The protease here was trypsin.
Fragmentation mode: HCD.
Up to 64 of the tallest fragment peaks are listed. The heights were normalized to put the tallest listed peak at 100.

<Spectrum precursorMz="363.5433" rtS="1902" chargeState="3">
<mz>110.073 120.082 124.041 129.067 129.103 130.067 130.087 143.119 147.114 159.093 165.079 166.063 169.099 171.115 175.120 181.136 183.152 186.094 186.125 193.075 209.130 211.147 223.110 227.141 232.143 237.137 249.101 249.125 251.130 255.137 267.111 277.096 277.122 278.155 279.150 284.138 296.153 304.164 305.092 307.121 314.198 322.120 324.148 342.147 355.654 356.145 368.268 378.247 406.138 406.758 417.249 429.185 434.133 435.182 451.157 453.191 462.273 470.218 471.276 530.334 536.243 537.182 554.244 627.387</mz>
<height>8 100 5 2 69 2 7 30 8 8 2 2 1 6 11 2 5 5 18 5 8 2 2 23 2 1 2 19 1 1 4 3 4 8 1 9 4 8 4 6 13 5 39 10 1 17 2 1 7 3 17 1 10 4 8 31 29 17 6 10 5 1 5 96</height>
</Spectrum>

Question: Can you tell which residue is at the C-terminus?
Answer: That is arginine (R).

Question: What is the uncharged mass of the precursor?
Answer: The value is 1087.608 Da, the product of (m/z − 1.00728) and 3.

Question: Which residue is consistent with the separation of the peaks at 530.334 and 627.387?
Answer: Spacing 97.053 -> proline (P), residue mass 97.053.

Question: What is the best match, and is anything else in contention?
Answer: FEGKPLLQ[Deamidated]R (0.99)

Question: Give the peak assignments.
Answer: {"imm F": 120.082, "y1": 175.120, "PL-CO internal": 183.152, "GK internal": 186.125, "y3++": 209.130, "PL internal": 211.147, "b4-NH3++": 223.110, "a2": 249.125, "b2": 277.122, "y2": 304.164, "y5++": 314.198, "y6++": 378.247, "y7++": 406.758, "y3": 417.249, "y8-H2O++": 462.273, "y8++": 471.276, "y4": 530.334, "y5": 627.387}

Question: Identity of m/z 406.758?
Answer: The signal at m/z 406.758 corresponds to y7++, namely the last 7 residues (GKPLLQR), charge 2+.